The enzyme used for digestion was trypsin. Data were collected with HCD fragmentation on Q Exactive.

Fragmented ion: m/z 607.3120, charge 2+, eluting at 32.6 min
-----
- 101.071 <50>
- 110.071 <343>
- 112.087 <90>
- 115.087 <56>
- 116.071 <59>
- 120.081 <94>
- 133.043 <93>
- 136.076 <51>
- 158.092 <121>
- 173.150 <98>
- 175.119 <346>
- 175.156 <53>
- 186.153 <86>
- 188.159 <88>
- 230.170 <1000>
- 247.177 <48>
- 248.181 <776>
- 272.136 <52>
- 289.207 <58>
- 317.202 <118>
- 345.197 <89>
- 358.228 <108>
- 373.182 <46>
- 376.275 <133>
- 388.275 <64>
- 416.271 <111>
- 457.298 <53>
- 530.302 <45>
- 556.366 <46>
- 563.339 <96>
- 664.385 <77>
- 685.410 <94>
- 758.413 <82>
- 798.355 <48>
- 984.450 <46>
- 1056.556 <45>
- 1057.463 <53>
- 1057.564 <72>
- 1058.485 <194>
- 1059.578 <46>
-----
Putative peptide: (tmt)-SVFTC(cam)NTR
P(correct): 99%
Molecular formula: C48[13C]4H85N14[15N]O16S
Monoisotopic mass: 1212.6124 Da
Bonds covered: 5 of 7
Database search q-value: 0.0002
Explained peaks: y1 175.119, y6 798.355, b1 317.202, b2 416.271, b3 563.339, b4 664.385, y1-NH3 158.092, y3-NH3 373.182, a1 289.207, a2 388.275, immonium R-NH3 112.087, immonium F 120.081, immonium C(cam) 133.043, intact tag 230.170